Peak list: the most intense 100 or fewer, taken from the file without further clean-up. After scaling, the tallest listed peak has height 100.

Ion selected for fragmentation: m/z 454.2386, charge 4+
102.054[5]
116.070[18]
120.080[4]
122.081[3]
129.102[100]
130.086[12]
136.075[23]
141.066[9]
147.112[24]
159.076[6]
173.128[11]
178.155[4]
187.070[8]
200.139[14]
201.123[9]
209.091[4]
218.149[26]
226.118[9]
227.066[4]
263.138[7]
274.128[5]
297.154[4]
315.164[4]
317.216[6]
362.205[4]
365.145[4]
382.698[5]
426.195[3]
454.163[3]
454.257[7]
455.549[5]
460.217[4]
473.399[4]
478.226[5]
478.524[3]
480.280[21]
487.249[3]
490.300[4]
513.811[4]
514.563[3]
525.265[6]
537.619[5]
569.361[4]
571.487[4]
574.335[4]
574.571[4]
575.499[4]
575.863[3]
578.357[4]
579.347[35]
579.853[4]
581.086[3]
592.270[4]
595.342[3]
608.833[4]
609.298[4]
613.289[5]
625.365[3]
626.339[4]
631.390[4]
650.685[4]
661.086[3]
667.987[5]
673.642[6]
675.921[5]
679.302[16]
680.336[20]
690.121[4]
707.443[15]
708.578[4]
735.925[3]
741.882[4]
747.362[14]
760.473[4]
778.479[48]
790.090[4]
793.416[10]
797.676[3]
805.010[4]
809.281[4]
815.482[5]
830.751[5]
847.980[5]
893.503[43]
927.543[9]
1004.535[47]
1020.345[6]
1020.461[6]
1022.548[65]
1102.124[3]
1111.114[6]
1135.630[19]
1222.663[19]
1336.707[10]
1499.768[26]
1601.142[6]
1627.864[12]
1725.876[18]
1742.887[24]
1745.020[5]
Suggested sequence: ADKYNSLEDAKVYVAK
Match confidence: 99%
PTMs: none
Formula: C81H128N20O27
Calculated mass: 1812.9258 Da
Error: -0.3 ppm
Intensity explained: 67%
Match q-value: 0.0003
Protein's organism: Bos taurus
Stretches of unproven order: none
Annotation: 129.102 [y(1)-H2O+], 1022.548 [y(9)+], 778.479 [y(7)+], 1004.535 [y(9)-H2O+], 893.503 [y(8)+], 579.347 [y(5)+], 218.149 [y(2)+], 1499.768 [y(13)+], 147.112 [y(1)+], 1742.887 [y(15)+], 136.075 [Y immonium], 480.280 [y(4)+], 1222.663 [y(11)+], 1135.630 [y(10)+], 1725.876 [y(15)-NH3+], 679.302 [b(6)+], 707.443 [y(6)+], 200.139 [y(2)-H2O+], 1627.864 [y(14)+], 130.086 [y(1)-NH3+], 1336.707 [y(12)+], 201.123 [y(2)-NH3+], 187.070 [b(2)+], 263.138 [internal-VY], 159.076 [a(2)+], 317.216 [y(3)+], 102.054 [E immonium], 478.226 [b(4)+], 297.154 [b(3)-H2O+], 592.270 [b(5)+], 460.217 [b(4)-H2O+], 490.300 [internal-KVYV], 315.164 [b(3)+], 362.205 [internal-VYV], 365.145 [internal-YNS]

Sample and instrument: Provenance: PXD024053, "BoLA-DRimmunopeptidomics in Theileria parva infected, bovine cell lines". The origin of the sample is Bos taurus. Protease digestion: not performed.